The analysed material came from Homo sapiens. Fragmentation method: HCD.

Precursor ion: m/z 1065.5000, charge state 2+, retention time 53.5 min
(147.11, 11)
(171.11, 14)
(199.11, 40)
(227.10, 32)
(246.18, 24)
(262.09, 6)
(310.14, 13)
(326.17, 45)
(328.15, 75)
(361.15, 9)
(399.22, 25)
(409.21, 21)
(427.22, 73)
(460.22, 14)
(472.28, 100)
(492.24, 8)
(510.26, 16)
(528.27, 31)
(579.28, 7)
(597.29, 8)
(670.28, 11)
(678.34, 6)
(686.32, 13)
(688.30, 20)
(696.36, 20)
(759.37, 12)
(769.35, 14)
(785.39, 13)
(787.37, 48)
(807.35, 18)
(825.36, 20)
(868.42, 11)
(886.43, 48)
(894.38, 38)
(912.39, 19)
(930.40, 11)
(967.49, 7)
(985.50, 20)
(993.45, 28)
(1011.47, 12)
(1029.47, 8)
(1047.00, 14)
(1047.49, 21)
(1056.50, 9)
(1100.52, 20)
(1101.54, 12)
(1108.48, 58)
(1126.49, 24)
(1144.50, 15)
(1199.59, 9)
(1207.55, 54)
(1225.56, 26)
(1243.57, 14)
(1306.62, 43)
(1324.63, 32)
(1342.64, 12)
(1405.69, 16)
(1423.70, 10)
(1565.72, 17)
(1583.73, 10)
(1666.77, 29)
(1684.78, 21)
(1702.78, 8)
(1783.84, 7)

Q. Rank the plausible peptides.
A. TPEVTC(cam)VVVDVSQEDPEVQ
Match confidence: very high

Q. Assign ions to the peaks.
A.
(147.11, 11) [n/a]
(171.11, 14) [a2]
(199.11, 40) [b2]
(227.10, 32) [n/a]
(246.18, 24) [n/a]
(262.09, 6) [n/a]
(310.14, 13) [b3-H2O]
(326.17, 45) [int PEV]
(328.15, 75) [b3]
(361.15, 9) [int VTC(cam)]
(399.22, 25) [a4]
(409.21, 21) [b4-H2O]
(427.22, 73) [b4]
(460.22, 14) [int VTC(cam)V]
(472.28, 100) [n/a]
(492.24, 8) [n/a]
(510.26, 16) [b5-H2O]
(528.27, 31) [b5]
(579.28, 7) [n/a]
(597.29, 8) [n/a]
(670.28, 11) [b6-H2O]
(678.34, 6) [n/a]
(686.32, 13) [int PEVTC(cam)V]
(688.30, 20) [b6]
(696.36, 20) [n/a]
(759.37, 12) [a7]
(769.35, 14) [b7-H2O]
(785.39, 13) [n/a]
(787.37, 48) [b7]
(807.35, 18) [n/a]
(825.36, 20) [n/a]
(868.42, 11) [b8-H2O]
(886.43, 48) [b8]
(894.38, 38) [n/a]
(912.39, 19) [n/a]
(930.40, 11) [n/a]
(967.49, 7) [b9-H2O]
(985.50, 20) [b9]
(993.45, 28) [n/a]
(1011.47, 12) [n/a]
(1029.47, 8) [n/a]
(1047.00, 14) [n/a]
(1047.49, 21) [n/a]
(1056.50, 9) [p-H2O²⁺]
(1100.52, 20) [b10]
(1101.54, 12) [n/a]
(1108.48, 58) [n/a]
(1126.49, 24) [n/a]
(1144.50, 15) [n/a]
(1199.59, 9) [b11]
(1207.55, 54) [n/a]
(1225.56, 26) [n/a]
(1243.57, 14) [n/a]
(1306.62, 43) [n/a]
(1324.63, 32) [n/a]
(1342.64, 12) [n/a]
(1405.69, 16) [n/a]
(1423.70, 10) [n/a]
(1565.72, 17) [n/a]
(1583.73, 10) [n/a]
(1666.77, 29) [n/a]
(1684.78, 21) [n/a]
(1702.78, 8) [n/a]
(1783.84, 7) [n/a]

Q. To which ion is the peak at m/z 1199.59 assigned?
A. m/z 1199.59 is labelled b11, which refers to the first 11 residues (TPEVTCVVVDV), charge 1+.

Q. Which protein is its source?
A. Immunoglobulin heavy constant gamma 4 (IGHG4, P01861), residues 136 to 154.